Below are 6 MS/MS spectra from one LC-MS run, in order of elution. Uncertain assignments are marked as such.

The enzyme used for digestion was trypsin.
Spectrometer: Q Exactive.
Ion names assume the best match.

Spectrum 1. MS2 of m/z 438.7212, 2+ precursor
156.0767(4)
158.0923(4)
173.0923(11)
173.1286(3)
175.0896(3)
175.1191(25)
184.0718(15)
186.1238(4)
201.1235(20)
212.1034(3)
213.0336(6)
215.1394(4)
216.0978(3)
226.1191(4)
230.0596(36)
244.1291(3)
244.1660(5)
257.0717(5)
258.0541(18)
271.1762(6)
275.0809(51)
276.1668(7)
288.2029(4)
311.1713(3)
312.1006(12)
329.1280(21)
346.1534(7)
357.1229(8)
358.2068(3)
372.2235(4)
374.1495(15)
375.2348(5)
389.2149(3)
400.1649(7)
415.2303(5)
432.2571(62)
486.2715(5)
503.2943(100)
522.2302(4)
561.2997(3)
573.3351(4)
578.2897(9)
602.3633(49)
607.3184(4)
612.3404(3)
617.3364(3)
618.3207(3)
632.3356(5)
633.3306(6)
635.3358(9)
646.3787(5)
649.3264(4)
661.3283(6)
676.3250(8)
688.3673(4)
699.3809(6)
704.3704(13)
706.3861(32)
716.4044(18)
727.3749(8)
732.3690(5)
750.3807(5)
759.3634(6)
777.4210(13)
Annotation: y1 (175.1191), y2 (288.2029), y3 (375.2348), y4 (432.2571), y5 (503.2943), y6 (602.3633), y7 (716.4044), b2 (275.0809), b3 (374.1495), y1-NH3 (158.0923), y2-NH3 (271.1762), y3-NH3 (358.2068), y4-NH3 (415.2303), y5-NH3 (486.2715), y7-NH3 (699.3809), b2-H2O (257.0717), b2-NH3 (258.0541), b3-NH3 (357.1229), a3 (346.1534), int. SI-CO (173.1286), int. SI (201.1235), int. AGS (216.0978)
Likeliest peptide: C[Carbamidomethyl]NVAGSIR
Match probability: 0.99
Bond coverage: 7 of 7
Order not shown by the fragments: none

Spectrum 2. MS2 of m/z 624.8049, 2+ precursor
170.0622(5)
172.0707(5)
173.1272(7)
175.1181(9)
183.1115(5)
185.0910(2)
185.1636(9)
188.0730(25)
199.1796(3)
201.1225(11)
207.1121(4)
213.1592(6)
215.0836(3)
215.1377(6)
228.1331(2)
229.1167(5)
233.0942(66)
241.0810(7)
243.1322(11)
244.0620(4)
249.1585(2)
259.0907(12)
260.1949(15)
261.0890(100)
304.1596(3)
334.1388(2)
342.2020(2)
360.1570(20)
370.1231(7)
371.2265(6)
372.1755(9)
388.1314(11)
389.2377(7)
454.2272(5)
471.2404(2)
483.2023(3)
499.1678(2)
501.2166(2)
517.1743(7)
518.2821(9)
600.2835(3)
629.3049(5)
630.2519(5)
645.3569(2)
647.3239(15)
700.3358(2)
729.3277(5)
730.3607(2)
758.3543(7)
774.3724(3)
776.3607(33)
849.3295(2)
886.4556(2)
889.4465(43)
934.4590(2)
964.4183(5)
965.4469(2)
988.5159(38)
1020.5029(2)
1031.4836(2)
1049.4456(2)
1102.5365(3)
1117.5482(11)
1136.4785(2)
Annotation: y2 (260.1949), y3 (389.2377), y4 (518.2821), y5 (647.3239), y6 (776.3607), y7 (889.4465), y8 (988.5159), y9 (1117.5482), b2 (261.0890), b3 (360.1570), y3-H2O (371.2265), y5-H2O (629.3049), y6-H2O (758.3543), a2 (233.0942), int. VL-CO (185.1636), int. EV-CO (201.1225), int. VL (213.1592), int. LE-CO (215.1377), int. EV (229.1167), int. EE-H2O (241.0810), int. LE (243.1322), int. EE (259.0907), int. EVL (342.2020), int. EEE-H2O (370.1231), int. LEE (372.1755), int. EEE (388.1314), int. EVLE (471.2404), int. LEEE (501.2166), int. EEEE (517.1743)
Likeliest peptide: MEVLEEEELK
Match probability: 0.99
Bond coverage: 8 of 9
Order not shown by the fragments: L9-K10

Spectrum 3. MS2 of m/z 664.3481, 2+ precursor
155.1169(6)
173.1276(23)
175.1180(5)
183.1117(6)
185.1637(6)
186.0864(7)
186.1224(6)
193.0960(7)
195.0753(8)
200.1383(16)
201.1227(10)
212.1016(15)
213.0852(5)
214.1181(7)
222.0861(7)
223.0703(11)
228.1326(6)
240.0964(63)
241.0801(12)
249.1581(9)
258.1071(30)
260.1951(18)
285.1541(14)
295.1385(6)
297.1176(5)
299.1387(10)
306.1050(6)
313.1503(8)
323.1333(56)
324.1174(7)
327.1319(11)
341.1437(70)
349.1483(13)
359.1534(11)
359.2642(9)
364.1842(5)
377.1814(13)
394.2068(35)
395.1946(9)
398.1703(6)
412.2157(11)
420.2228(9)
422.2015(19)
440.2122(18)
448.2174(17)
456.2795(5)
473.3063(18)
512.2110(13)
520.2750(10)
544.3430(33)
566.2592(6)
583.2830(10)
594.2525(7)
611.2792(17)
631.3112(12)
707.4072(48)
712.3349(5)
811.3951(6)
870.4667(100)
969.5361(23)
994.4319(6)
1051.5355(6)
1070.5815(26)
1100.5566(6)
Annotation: y2 (260.1951), y3 (359.2642), y4 (473.3063), y5 (544.3430), y6 (707.4072), y7 (870.4667), y8 (969.5361), y9 (1070.5815), b2 (258.1071), b3 (359.1534), y4-NH3 (456.2795), b2-H2O (240.0964), b2-NH3 (241.0801), b3-H2O (341.1437), b4-H2O (440.2122), int. TV-CO (173.1276), int. TV-H2O (183.1117), int. AN (186.0864), int. NV-CO (186.1224), int. TV (201.1227), int. NV (214.1181), int. ANV (285.1541), int. YY-CO (299.1387), int. YY (327.1319), int. YAN (349.1483), int. TVY (364.1842), int. YYA (398.1703), int. YANV (448.2174), int. YYAN (512.2110)
Likeliest peptide: EQTVYYANVLK
Match probability: 0.99
Bond coverage: 8 of 10
Order not shown by the fragments: E1-Q2, L10-K11

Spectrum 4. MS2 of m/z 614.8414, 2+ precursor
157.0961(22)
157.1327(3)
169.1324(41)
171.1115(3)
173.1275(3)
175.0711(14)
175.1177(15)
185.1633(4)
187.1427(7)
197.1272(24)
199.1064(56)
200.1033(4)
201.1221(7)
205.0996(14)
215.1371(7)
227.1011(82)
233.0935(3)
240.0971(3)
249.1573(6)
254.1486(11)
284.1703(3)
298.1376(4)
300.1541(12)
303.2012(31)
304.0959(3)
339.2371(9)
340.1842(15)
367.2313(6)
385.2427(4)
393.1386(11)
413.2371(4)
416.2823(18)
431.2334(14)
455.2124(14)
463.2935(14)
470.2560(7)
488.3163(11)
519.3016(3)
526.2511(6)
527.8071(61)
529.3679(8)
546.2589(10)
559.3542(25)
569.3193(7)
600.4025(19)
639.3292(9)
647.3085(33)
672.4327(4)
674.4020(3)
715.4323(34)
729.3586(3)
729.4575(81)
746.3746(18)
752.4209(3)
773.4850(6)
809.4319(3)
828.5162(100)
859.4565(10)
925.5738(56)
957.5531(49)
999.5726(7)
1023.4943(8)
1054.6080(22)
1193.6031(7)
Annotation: y1 (175.1177), y4 (488.3163), y5 (559.3542), y6 (672.4327), y7 (729.4575), y8 (828.5162), y9 (925.5738), y9++ (463.2935), b3 (304.0959), int. PVG (254.1486), int. PVGL (367.2313), int. LAVT (385.2427)
Likeliest peptide: DGMPVGLAVTLR
Match probability: 0.75
Runners-up: DGMPVGIAVTLR (0.20)

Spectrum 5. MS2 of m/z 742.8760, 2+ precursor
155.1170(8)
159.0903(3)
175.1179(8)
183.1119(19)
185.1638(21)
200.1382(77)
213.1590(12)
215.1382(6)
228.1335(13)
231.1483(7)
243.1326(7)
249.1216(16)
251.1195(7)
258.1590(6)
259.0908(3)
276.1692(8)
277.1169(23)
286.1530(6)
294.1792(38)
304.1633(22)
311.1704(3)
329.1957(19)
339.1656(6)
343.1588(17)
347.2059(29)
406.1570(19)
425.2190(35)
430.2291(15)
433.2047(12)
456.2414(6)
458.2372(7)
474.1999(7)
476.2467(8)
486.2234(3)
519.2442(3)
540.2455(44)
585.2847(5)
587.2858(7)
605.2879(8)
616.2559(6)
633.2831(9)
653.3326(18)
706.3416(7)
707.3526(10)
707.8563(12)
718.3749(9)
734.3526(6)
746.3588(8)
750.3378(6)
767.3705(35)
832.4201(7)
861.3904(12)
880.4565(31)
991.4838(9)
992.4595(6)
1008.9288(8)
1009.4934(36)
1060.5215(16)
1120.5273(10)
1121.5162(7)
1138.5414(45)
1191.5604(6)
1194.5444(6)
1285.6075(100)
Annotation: y2 (294.1792), y5 (653.3326), y6 (767.3705), y7 (880.4565), y8 (1009.4934), y9 (1138.5414), y10 (1285.6075), y11++ (707.3526), b2 (200.1382), b3 (347.2059), b4 (476.2467), b5 (605.2879), b6 (718.3749), b7 (832.4201), b10 (1191.5604), y2-H2O (276.1692), y6-NH3 (750.3378), y8-H2O (991.4838), y8-NH3 (992.4595), y9-H2O (1120.5273), y9-NH3 (1121.5162), b2-NH3 (183.1119), b3-H2O (329.1957), b4-H2O (458.2372), b5-H2O (587.2858), p-NH3++ (734.3526), int. EL-CO (215.1382), int. LN (228.1335), int. EL (243.1326), int. FE-CO (249.1216), int. EE (259.0908), int. FE (277.1169), int. FEE (406.1570), int. LNMD (474.1999), int. FEEL (519.2442), y11++ 13C (707.8563)
Likeliest peptide: AKFEELNMDLFK
Match probability: 0.99
Bond coverage: 8 of 11
Order not shown by the fragments: M8-L10, F11-K12

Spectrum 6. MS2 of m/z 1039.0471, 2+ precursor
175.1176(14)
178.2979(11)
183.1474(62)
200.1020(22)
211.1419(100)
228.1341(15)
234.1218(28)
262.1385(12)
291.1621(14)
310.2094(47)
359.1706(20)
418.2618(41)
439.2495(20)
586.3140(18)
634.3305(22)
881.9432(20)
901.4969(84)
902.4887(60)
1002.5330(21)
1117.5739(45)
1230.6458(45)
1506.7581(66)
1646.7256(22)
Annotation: y4 (418.2618), y6 (634.3305), y9 (901.4969), y10 (1002.5330), y11 (1117.5739), y12 (1230.6458), y14 (1506.7581), b3 (359.1706), a2 (234.1218), int. PL-CO (183.1474), int. PL (211.1419), int. PLV (310.2094), int. PLVE (439.2495)
Likeliest peptide: NFPLVEFIDTPGLTDGTLK
Match probability: 0.90
Bond coverage: 8 of 18
Order not shown by the fragments: N1-P3, L4-V5, E6-F7, P11-L13, T14-D15, G16-K19